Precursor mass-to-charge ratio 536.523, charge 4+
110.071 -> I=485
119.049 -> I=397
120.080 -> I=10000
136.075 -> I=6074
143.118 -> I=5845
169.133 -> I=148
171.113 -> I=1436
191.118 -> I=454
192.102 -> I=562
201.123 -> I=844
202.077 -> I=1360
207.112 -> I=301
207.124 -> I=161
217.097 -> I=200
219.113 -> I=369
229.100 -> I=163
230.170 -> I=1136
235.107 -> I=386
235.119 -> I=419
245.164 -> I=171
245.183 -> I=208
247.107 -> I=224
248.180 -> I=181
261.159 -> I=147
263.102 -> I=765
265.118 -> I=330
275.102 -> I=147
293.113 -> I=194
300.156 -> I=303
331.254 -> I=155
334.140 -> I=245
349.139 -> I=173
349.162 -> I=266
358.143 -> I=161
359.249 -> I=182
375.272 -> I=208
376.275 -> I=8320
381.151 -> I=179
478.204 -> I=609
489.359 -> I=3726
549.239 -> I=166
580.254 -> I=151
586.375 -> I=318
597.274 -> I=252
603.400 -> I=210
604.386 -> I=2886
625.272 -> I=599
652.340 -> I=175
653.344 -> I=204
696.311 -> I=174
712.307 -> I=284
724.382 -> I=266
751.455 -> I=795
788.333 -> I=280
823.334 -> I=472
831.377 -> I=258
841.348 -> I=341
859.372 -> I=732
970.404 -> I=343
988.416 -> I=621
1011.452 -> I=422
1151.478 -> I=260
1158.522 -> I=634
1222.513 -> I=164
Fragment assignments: {"120.080": "immonium F", "376.275": "y1", "136.075": "immonium Y", "143.118": "a2", "489.359": "y2", "604.386": "y3", "171.113": "b2", "230.170": "whole tag", "751.455": "y4", "263.102": "int(FD)", "1158.522": "b10", "478.204": "int(PHNE)", "625.272": "int(PHNEF)", "110.071": "immonium H", "191.118": "int(AF-CO)", "1011.452": "b9", "235.119": "int(PH)", "235.107": "int(YA)", "219.113": "int(AF)", "265.118": "int(EY-CO)", "586.375": "y3-H2O", "300.156": "b3", "207.112": "int(YA-CO)", "788.333": "int(PHNEFY)", "349.162": "int(PHN)", "334.140": "int(AFD)", "245.183": "y2^2", "293.113": "int(EY)", "359.249": "y1-NH3", "381.151": "int(HNE)", "207.124": "int(PH-CO)", "275.102": "int(EY-H2O)"}
Best hit: GIEYAPHNEFYAFDIK[TMT6plex]
Reliability: secure, 99%
Competing matches: none
Elemental formula: C99[13C]4H144N21[15N]O28
Backbone bonds with an ion: 8 of 15
Protein: RNA ligase (ATP) (CRDW_34240, A0ABM8KAG8)
Residues: 125-140
Neutral mass: 2142.063 Da
Residues the ladder does not order: G1-I2, Y4-E9, Y11-A12

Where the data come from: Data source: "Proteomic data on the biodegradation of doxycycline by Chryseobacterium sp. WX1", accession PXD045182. The origin of the sample is Chryseobacterium sp. P567. Experimental condition: strain: WX1; material: cells; time: 24 h; medium: doxycycline degradation medium. For digestion, trypsin was used. The spectra come from Orbitrap Exploris 480, and fragmentation was by HCD.